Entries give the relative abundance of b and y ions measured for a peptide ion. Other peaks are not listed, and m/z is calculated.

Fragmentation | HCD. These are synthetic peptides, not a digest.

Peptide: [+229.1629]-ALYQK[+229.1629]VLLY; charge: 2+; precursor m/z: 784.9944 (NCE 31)
[295.165,2] (y2)
[301.207,15] (b1)
[414.291,14] (b2)
[531.839,27] (b5^2)
[577.355,9] (b3)
[578.352,2] (y7^2)
[581.373,57] (b6^2)
[637.915,100] (b7^2)
[694.458,74] (b8^2)
[705.413,7] (b4)
[864.576,5] (y5)
[992.634,4] (y6)
[1062.671,1] (b5)
[1155.698,6] (y7)
[1161.740,1] (b6)
[1268.782,5] (y8)

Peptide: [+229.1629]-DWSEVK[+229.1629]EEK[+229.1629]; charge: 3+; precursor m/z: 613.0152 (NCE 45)
[345.197,100] (b1)
[376.276,56] (y1)
[496.313,6] (y4^2)
[505.318,26] (y2)
[531.276,14] (b2)
[545.847,8] (y5^2)
[602.342,7] (b6^2)
[610.369,4] (y6^2)
[618.308,19] (b3)
[634.361,24] (y3)
[653.885,15] (y7^2)
[666.864,6] (b7^2)
[746.924,10] (y8^2)
[747.351,37] (b4)
[846.419,18] (b5)
[991.619,5] (y4)

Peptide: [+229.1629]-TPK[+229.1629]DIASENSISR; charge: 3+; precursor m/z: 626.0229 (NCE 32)
[175.119,38] (y1)
[331.218,31] (b1)
[375.235,3] (y3)
[393.268,3] (b3^2)
[450.781,100] (b4^2)
[462.267,3] (y4)
[507.323,16] (b5^2)
[542.842,13] (b6^2)
[576.310,16] (y5)
[586.358,9] (b7^2)
[650.879,15] (b8^2)
[707.901,11] (b9^2)
[724.899,4] (y11^2)
[751.417,25] (b10^2)
[773.425,62] (y12^2)
[792.385,7] (y7)
[807.959,9] (b11^2)
[851.475,21] (b12^2)
[863.422,13] (y8)
[976.506,40] (y9)
[1091.533,6] (y10)

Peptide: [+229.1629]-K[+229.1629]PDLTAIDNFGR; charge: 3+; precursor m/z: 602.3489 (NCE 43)
[175.119,22] (y1)
[232.140,5] (y2)
[294.218,15] (b1^2)
[342.744,2] (b2^2)
[379.209,6] (y3)
[400.258,100] (b3^2)
[456.800,9] (b4^2)
[493.252,57] (y4)
[507.323,24] (b5^2)
[542.842,23] (b6^2)
[587.428,10] (b1)
[599.384,5] (b7^2)
[608.279,9] (y5)
[656.897,18] (b8^2)
[713.919,4] (b9^2)
[721.363,7] (y6)
[792.400,7] (y7)
[799.508,4] (b3)
[815.964,2] (b11^2)
[893.448,7] (y8)
[1006.532,16] (y9)
[1013.640,1] (b5)
[1084.677,1] (b6)
[1121.559,2] (y10)
[1218.611,14] (y11)

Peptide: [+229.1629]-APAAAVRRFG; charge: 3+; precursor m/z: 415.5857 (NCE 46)
[223.108,3] (y2)
[301.207,100] (b1)
[379.209,9] (y3)
[388.730,1] (y7^2)
[398.260,16] (b2)
[424.248,2] (y8^2)
[469.297,38] (b3)
[472.775,7] (y9^2)
[540.334,13] (b4)
[585.359,1] (b9^2)
[611.371,3] (b5)
[705.415,1] (y6)
[776.453,2] (y7)
[847.490,3] (y8)
[944.542,2] (y9)

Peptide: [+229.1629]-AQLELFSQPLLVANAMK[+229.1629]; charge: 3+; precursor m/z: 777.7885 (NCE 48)
[301.207,13] (b1)
[376.276,28] (y1)
[429.266,32] (b2)
[507.316,22] (y2)
[542.350,27] (b3)
[578.353,10] (y3)
[671.393,100] (b4)
[692.396,10] (y4)
[763.433,16] (y5)
[784.477,65] (b5)
[862.502,6] (y6)
[931.545,17] (b6)
[975.586,3] (y7)
[1018.577,5] (b7)
[1146.636,8] (b8)

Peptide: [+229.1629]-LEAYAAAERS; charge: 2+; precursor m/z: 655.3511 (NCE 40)
[106.050,3] (y1)
[262.151,81] (y2)
[343.254,81] (b1)
[391.194,9] (y3)
[462.231,13] (y4)
[472.297,92] (b2)
[533.268,16] (y5)
[543.334,96] (b3)
[602.830,14] (b9^2)
[604.305,20] (y6)
[706.397,91] (b4)
[767.368,17] (y7)
[777.434,100] (b5)
[838.405,43] (y8)
[848.472,63] (b6)
[919.509,24] (b7)
[967.448,32] (y9)
[1048.551,15] (b8)

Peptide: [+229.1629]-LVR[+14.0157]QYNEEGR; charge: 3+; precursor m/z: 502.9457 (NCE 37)
[175.119,38] (y1)
[232.140,100] (y2)
[306.723,18] (b3^2)
[343.254,39] (b1)
[361.183,33] (y3)
[370.753,6] (b4^2)
[442.323,37] (b2)
[452.284,8] (b5^2)
[490.226,16] (y4)
[509.306,35] (b6^2)
[533.257,9] (y8^2)
[573.827,51] (b7^2)
[582.791,12] (y9^2)
[604.269,42] (y5)
[638.348,60] (b8^2)
[666.859,41] (b9^2)
[767.332,35] (y6)
[895.390,17] (y7)

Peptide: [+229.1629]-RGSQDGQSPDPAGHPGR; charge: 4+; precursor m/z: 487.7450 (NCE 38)
[165.100,3] (y3^2)
[175.119,32] (y1)
[232.140,7] (y2)
[233.630,8] (y4^2)
[262.140,4] (y5^2)
[265.666,1] (b3^2)
[297.659,7] (y6^2)
[329.193,89] (y3)
[329.695,7] (b4^2)
[346.185,20] (y7^2)
[386.271,2] (b1)
[387.209,97] (b5^2)
[415.720,32] (b6^2)
[466.252,36] (y4)
[479.749,68] (b7^2)
[523.274,100] (y5)
[530.325,2] (b3)
[571.791,2] (b9^2)
[594.311,43] (y6)
[629.305,72] (b10^2)
[658.383,2] (b4)
[677.831,3] (b11^2)
[691.363,53] (y7)
[713.350,3] (b12^2)
[773.410,15] (b5)
[806.390,4] (y8)
[830.432,9] (b6)
[958.490,9] (b7)
[1045.522,5] (b8)
[1257.602,4] (b10)